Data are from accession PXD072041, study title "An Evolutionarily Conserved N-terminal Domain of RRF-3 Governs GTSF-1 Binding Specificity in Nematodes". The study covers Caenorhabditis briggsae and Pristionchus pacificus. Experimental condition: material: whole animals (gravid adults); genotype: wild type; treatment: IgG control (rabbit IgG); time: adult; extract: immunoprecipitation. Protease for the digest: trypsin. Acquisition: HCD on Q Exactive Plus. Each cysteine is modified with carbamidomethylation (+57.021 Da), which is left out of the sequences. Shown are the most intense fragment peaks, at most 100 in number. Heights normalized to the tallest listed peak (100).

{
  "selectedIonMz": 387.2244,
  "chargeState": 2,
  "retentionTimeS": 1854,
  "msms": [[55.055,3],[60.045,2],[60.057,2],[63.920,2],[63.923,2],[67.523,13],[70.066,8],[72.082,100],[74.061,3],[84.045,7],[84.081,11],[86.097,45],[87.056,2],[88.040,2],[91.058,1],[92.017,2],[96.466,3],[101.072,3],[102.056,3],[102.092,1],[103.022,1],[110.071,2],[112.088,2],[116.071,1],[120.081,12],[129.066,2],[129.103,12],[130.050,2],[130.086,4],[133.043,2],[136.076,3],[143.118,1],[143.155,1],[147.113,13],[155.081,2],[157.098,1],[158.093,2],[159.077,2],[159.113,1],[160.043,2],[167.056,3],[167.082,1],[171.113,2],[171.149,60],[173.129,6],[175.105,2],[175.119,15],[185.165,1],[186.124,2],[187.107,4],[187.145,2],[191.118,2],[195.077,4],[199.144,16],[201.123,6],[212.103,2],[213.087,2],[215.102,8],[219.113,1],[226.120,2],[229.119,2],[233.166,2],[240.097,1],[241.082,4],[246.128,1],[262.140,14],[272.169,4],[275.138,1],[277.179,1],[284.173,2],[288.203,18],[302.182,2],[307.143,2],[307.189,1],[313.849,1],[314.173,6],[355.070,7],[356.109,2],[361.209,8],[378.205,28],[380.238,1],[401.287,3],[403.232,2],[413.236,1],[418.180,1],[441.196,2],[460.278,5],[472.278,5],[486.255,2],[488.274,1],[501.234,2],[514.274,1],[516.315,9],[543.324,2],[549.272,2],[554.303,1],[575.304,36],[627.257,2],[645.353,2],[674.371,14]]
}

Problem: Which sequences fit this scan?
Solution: VVDVVDK
Confidence: secure
Not ruled out: -

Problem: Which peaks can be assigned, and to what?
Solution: y1 (147.113) | y2 (262.140) | y3 (361.209) | y4 (460.278) | y5 (575.304) | y6 (674.371) | b2 (199.144) | b3 (314.173) | b4 (413.236) | y1-H2O (129.103) | y1-NH3 (130.086) | a2 (171.149) | VD-CO internal (187.107) | VD internal (215.102) | imm. V (72.082) | imm. K-NH3 (84.081) | imm. D (88.040)

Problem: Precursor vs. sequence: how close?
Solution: m/z calculated: 387.2238. Resulting error: +1.5 ppm.

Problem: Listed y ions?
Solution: y1, y2, y3, y4, y5 and y6.